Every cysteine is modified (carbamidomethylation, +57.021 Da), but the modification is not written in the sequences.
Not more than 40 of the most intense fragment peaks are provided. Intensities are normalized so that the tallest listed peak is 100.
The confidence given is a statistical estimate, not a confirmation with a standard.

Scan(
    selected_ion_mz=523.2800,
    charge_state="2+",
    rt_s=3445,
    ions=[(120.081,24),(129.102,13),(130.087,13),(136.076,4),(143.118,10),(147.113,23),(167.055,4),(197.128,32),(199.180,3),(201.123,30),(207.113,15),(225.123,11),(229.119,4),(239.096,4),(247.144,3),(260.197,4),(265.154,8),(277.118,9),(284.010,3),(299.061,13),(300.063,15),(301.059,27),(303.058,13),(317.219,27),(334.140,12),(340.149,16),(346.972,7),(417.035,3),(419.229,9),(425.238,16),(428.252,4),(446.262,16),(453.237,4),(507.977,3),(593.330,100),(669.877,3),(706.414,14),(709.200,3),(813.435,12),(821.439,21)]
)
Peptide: (-17.03)-QIDIFEGIK, probability 0.99
Modified residues: cyclisation to pyroglutamate on the N-terminus; Formula: C49H76N10O15; Precursor mass error: -3.5 ppm; Share of listed intensity explained: 73%; Organism: Homo sapiens; Neutral mass: 1044.545 Da; Stretches of unproven order: Q1-I2
Ion assignments:
mz,ion
120.08,imm(F)
129.10,y1-H2O
130.09,y1-NH3
147.11,y1
197.13,a2
201.12,internal-ID-CO
207.11,b2-H2O
225.12,b2
229.12,internal-ID
260.20,y2
277.12,internal-FE
317.22,y3
334.14,internal-FEG
340.15,b3
425.24,a4
428.25,y4-H2O
446.26,y4
453.24,b4
593.33,y5
706.41,y6
821.44,y7

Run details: Sample from Homo sapiens. Precursor fragmentation: HCD.